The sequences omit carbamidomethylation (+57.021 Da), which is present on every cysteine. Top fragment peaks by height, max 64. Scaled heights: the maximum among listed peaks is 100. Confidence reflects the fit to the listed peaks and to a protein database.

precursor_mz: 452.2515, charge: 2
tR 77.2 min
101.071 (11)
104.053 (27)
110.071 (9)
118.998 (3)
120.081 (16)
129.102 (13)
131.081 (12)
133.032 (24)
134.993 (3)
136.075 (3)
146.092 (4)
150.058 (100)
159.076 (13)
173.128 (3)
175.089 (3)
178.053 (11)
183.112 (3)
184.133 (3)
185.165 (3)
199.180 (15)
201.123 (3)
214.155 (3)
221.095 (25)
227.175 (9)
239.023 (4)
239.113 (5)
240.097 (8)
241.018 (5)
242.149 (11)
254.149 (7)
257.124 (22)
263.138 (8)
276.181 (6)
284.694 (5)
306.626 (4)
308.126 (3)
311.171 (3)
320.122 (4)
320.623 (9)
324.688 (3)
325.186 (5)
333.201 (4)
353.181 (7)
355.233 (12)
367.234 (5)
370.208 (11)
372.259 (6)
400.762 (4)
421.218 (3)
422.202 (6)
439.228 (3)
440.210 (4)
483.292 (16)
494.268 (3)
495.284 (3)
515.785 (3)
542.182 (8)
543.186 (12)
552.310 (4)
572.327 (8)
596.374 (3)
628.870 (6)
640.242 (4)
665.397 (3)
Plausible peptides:
#1 LLQQISAM, 99%
Monoisotopic mass: 902.4895 Da; Intensity explained: 41%; Bonds covered: 6 of 7; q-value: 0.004; Source protein: Dynactin subunit 1 (DCTN1, Q14203)
Fragment matches: 150.058 is y1 | 221.095 is y2 | 308.126 is y3 | 227.175 is b2 | 355.233 is b3 | 483.292 is b4 | 596.374 is b5 | 665.397 is b6-H2O | 199.180 is a2 | 370.208 is internal LQQ | 101.071 is imm(Q) | 104.053 is imm(M)

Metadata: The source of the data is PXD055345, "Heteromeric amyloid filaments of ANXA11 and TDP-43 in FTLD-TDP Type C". Origin (species): Homo sapiens. Experimental condition: material: prefrontal cortex, sarkosyl-insoluble filament extract; clinical group: FTLD-TDP type C; extract: sarkosyl-insoluble, chymotrypsin digest; fraction: 4. The proteins had been digested by chymotrypsin. Fragmentation was carried out by HCD, with Q Exactive Plus as the instrument.